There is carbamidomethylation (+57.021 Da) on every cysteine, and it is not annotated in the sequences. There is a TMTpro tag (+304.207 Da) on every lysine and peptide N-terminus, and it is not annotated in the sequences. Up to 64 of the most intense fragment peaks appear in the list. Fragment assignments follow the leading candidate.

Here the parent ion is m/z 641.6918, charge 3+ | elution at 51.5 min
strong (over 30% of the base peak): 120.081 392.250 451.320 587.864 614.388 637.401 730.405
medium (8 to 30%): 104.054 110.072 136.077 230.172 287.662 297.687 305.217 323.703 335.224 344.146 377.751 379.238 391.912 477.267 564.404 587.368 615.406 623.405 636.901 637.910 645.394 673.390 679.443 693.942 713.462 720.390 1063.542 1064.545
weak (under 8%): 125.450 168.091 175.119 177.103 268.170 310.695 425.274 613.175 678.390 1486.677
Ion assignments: 451.32 -> y(1) +K, 614.39 -> y(2) +Y, 713.46 -> y(3) +V, 477.27 -> b(2) +DG, 673.39 -> b(4) +PV, 730.41 -> b(5) +G, 1063.54 -> b(8) +FAD, 392.25 -> a(1), 645.39 -> a(4), 120.08 -> immonium F, 136.08 -> immonium Y, 305.22 -> tag ion, 1064.55 -> b(8) isotope
Suggested sequence: DGPVGFADFVYK
Conf.: very strong
Elemental formula: C79[13C]14H137N15[15N]4O24 | Bonds covered: 7 of 11 | Protein match: Exportin-T (Xpot, Q9CRT8) | Protein's organism: Mus musculus | Precursor neutral mass: 1922.054 Da | Order not fixed by the main ion series: D1-G2, P3-V4, F6-D8

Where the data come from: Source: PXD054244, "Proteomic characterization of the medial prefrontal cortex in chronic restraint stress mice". The sample under study is from Mus musculus. Experimental condition: material: medial prefrontal cortex. The digestion used trypsin. Acquired on Orbitrap Fusion Lumos.